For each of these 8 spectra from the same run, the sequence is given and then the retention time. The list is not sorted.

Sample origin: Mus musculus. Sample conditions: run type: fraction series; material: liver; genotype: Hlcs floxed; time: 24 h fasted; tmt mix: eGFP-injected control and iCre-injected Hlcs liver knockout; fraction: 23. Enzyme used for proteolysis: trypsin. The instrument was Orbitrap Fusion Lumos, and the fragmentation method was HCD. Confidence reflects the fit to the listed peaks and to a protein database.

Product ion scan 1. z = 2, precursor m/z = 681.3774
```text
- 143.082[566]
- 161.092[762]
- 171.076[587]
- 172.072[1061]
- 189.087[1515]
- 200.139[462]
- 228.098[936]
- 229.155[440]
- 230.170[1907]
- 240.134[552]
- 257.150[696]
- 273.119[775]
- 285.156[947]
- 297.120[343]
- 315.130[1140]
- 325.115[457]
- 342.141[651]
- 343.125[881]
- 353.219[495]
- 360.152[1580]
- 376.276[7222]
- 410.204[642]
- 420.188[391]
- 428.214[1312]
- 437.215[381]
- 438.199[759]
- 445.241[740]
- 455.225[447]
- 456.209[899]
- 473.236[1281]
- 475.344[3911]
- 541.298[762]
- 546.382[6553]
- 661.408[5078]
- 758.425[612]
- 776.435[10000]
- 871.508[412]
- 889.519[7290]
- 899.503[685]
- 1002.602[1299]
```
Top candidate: STGNLLDDAVK(tmt)
Confidence: almost certain
Peaks accounted for:
- y(5), 776.44
- y(6), 889.52
- y(1), 376.28
- y(3), 546.38
- y(4), 661.41
- y(2), 475.34
- tag ion, 230.17
- b(4), 360.15
- b(2), 189.09
- y(7), 1002.60
- b(5), 473.24
- int GN, 172.07
- int GNL, 285.16
- b(3)-H2O, 228.10
- b(5)-NH3, 456.21
- b(4)-NH3, 343.13
- int TGN, 273.12
- a(2), 161.09
- a(5), 445.24
- b(4)-H2O, 342.14
- y(5)-H2O, 758.43
- b(2)-H2O, 171.08
- b(5)-H2O, 455.23
- y(6)-H2O, 871.51
RT (min): 53.6

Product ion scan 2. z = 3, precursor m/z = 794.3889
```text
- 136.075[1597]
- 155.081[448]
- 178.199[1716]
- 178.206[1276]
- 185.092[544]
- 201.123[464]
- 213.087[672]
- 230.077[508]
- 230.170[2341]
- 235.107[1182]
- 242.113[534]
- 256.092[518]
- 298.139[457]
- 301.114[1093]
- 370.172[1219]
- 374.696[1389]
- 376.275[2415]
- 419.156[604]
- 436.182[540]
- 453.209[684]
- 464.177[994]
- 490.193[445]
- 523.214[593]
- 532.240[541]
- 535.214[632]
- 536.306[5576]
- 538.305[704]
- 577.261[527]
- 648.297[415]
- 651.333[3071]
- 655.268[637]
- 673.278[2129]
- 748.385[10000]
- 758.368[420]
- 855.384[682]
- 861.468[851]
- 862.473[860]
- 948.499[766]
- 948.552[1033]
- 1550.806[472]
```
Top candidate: GGDYALAPGSQTSDLSLPDC(cam)K(tmt)
Confidence: almost certain
Peaks accounted for:
- y(4), 748.39
- y(2), 536.31
- y(3), 651.33
- y(1), 376.28
- tag ion, 230.17
- imm Y, 136.08
- y(4)^2, 374.70
- int PGSQ, 370.17
- int YA, 235.11
- b(5), 464.18
- y(5)+i, 862.47
- y(5), 861.47
- y(6), 948.50
- int PD, 213.09
- int PD-CO, 185.09
- a(5), 436.18
- int PGS, 242.11
- b(6), 577.26
- b(3), 230.08
- int LS, 201.12
- int PG, 155.08
- b(7), 648.30
RT (min): 58.0

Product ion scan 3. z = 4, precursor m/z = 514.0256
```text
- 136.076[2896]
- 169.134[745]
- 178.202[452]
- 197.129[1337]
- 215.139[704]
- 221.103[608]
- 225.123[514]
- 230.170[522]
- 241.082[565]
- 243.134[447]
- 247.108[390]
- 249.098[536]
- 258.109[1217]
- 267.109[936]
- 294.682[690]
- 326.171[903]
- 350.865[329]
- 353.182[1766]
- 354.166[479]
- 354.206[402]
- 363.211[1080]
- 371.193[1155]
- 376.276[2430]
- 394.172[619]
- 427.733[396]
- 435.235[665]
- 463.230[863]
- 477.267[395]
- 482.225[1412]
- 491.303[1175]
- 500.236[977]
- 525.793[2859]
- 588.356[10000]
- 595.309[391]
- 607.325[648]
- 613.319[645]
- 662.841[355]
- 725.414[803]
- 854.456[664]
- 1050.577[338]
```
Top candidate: ELQELVQYPVEHPDK(tmt)
Confidence: almost certain
Peaks accounted for:
- y(3), 588.36
- imm Y, 136.08
- y(7)^2, 525.79
- y(1), 376.28
- b(3)-H2O, 353.18
- b(4)-H2O, 482.23
- int PV, 197.13
- int QE, 258.11
- y(2), 491.30
- b(3), 371.19
- y(4)^2, 363.21
- b(4), 500.24
- int EH, 267.11
- int PVE, 326.17
- int PVEH, 463.23
- y(4), 725.41
- int PV-CO, 169.13
- a(2), 215.14
- y(3)^2, 294.68
- y(5), 854.46
- y(8)^2, 607.33
- b(5), 613.32
- int EH-H2O, 249.10
- tag ion, 230.17
- b(2)-H2O, 225.12
- b(3)-NH3, 354.17
- b(2), 243.13
- y(4)-H2O^2, 354.21
- y(5)^2, 427.73
- y(6)^2, 477.27
- b(5)-H2O, 595.31
- y(9)-NH3^2, 662.84
- y(7), 1050.58
- y(7)^3, 350.87
RT (min): 54.9

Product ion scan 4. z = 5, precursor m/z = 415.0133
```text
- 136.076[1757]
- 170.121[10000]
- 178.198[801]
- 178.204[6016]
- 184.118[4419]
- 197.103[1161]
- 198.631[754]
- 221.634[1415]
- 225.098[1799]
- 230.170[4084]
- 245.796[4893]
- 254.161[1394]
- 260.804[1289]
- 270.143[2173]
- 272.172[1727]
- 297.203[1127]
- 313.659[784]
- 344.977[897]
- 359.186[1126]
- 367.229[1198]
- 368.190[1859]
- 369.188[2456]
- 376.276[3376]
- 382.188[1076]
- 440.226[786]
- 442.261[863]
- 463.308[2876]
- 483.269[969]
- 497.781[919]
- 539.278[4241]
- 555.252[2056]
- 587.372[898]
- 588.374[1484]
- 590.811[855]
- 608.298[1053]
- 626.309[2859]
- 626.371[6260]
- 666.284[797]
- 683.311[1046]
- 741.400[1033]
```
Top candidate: (tmt)-HGN(deam)SHQGEPRDYSK(tmt)
Confidence: almost certain
Peaks accounted for:
- y(3), 626.37
- b(1)^2, 184.12
- b(3), 539.28
- tag ion, 230.17
- y(1), 376.28
- y(2), 463.31
- b(4), 626.31
- int PRD, 369.19
- b(3)^2, 270.14
- int SH, 225.10
- imm Y, 136.08
- int PR, 254.16
- b(1), 367.23
- int SH-CO, 197.10
- b(5)^2, 382.19
- b(4)-H2O, 608.30
- y(4), 741.40
- y(6)^2, 497.78
- y(8)^2, 590.81
- int GEPR, 440.23
- b(4)^2, 313.66
RT (min): 18.3

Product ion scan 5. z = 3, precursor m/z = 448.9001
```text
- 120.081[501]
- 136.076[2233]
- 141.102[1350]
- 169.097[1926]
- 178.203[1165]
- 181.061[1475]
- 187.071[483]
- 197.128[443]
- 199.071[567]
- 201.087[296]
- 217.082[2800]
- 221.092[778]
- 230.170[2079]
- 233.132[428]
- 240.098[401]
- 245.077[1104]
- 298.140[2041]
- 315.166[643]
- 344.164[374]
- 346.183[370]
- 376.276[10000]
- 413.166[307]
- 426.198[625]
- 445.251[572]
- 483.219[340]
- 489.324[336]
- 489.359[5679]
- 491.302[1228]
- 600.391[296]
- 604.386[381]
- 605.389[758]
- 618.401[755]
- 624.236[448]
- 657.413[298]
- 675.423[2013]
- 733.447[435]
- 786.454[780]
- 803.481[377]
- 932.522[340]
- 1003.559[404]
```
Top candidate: DEPAEQGELK(tmt)
Confidence: almost certain
Peaks accounted for:
- y(1), 376.28
- y(2), 489.36
- a(2), 217.08
- tag ion, 230.17
- int EPA, 298.14
- y(4), 675.42
- int PA, 169.10
- int PA-CO, 141.10
- b(2), 245.08
- y(5)-NH3, 786.45
- y(3), 618.40
- int PAEQ, 426.20
- int GE, 187.07
- y(7), 1003.56
- y(5), 803.48
- int PAEQG, 483.22
- y(6), 932.52
- b(4), 413.17
- y(4)-H2O, 657.41
- y(3)-H2O, 600.39
- int AE, 201.09
RT (min): 31.0

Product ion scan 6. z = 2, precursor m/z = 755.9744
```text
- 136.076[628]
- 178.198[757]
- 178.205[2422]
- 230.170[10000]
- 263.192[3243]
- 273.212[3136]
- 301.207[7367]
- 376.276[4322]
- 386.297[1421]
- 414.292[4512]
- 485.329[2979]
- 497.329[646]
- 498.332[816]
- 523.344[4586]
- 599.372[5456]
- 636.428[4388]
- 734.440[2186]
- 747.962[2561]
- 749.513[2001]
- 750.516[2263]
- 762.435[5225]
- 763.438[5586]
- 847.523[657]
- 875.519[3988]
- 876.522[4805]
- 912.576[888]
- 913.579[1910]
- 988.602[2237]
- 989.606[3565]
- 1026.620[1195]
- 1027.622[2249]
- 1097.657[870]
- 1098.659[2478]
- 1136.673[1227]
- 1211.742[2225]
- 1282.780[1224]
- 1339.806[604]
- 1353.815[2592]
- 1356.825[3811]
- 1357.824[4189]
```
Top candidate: (tmt)-ALANYILFK(tmt)
Confidence: almost certain
Peaks accounted for:
- tag ion, 230.17
- b(1), 301.21
- b(4), 599.37
- b(5), 762.44
- y(2), 523.34
- b(2), 414.29
- y(3), 636.43
- y(1), 376.28
- b(6), 875.52
- a(1), 273.21
- b(3), 485.33
- b(7), 988.60
- a(5), 734.44
- y(4), 749.51
- a(2), 386.30
- y(6), 1026.62
- y(5), 912.58
- y(7), 1097.66
- a(6), 847.52
- imm Y, 136.08
RT (min): 71.5

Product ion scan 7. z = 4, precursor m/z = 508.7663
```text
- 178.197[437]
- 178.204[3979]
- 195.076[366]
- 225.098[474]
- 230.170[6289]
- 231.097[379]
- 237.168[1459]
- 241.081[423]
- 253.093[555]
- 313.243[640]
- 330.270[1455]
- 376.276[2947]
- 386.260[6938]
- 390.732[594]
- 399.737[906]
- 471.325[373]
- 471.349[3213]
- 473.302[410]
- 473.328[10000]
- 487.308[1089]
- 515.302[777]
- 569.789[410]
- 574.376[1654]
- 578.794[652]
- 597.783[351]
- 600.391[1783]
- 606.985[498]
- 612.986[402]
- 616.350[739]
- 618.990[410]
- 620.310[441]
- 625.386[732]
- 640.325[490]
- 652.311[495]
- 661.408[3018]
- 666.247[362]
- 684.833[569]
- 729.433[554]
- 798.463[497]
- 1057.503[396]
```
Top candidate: IK(tmt)EEM(ox)NEDHSTPK(tmt)
Confidence: almost certain
Peaks accounted for:
- y(2), 473.33
- tag ion, 230.17
- b(2), 471.35
- y(4), 661.41
- y(1), 376.28
- b(3), 600.39
- y(3), 574.38
- y(2)^2, 237.17
- int K(tmt)E, 487.31
- y(5)^2, 399.74
- int K(tmt)EE, 616.35
- y(8)^2, 578.79
- y(5)-H2O^2, 390.73
- int DH, 253.09
- b(4), 729.43
- y(5), 798.46
- y(9)^2, 652.31
- y(12)^3, 640.33
- int HS, 225.10
- y(9)-CH4SO^2, 620.31
- y(8)-H2O^2, 569.79
RT (min): 18.9

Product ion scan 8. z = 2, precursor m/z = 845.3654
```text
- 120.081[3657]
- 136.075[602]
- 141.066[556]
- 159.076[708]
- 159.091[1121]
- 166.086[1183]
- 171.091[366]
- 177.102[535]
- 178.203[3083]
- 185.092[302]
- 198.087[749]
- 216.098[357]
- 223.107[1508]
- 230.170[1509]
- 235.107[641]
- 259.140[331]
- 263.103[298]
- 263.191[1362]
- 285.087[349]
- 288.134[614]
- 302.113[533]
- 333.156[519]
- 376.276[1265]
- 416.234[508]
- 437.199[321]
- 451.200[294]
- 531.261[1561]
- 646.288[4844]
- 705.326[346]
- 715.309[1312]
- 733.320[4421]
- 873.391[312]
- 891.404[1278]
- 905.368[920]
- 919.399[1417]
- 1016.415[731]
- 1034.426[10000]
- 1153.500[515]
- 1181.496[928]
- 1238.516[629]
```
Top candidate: (tmt)-GEDDSWDFGTGAGF
Confidence: almost certain
Peaks accounted for:
- b(7), 1034.43
- b(4), 646.29
- b(5), 733.32
- imm F, 120.08
- b(3), 531.26
- tag ion, 230.17
- y(2), 223.11
- b(6), 919.40
- b(5)-H2O, 715.31
- a(6), 891.40
- y(1), 166.09
- imm W, 159.09
- b(8), 1181.50
- int GTG-H2O, 198.09
- b(7)-H2O, 1016.42
- int GT, 159.08
- int DF-CO, 235.11
- b(9), 1238.52
- int GT-H2O, 141.07
- int WD, 302.11
- y(4)-H2O, 333.16
- a(8), 1153.50
- b(2), 416.23
- int GTG, 216.10
- a(5), 705.33
- int DF, 263.10
RT (min): 70.2